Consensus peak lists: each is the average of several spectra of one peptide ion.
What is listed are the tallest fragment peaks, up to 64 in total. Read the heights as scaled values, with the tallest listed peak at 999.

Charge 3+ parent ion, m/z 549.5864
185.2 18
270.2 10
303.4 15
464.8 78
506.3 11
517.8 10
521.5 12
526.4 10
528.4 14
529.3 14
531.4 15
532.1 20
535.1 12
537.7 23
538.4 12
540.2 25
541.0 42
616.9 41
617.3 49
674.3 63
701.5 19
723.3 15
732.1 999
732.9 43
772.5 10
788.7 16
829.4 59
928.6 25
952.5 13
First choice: AIDDFYENFNDKR (very strong, 99%)
Mods: none; Monoisotopic mass: 1645.7372 Da; Explained intensity: 66%; From protein: Clathrin light chain (clc1, Q9USP6); Location: 141-153; Residues whose order the peaks leave open: A1-I2, F5-F9, N10-R13
Peak labels:
ion	m/z
y11²⁺	732.1
y10²⁺	674.3
y9²⁺	616.9
y4	532.1

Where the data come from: The biological material was derived from Schizosaccharomyces pombe. Dissociation method: CID. Fragments were measured at unit resolution, so match them within 0.5 m/z.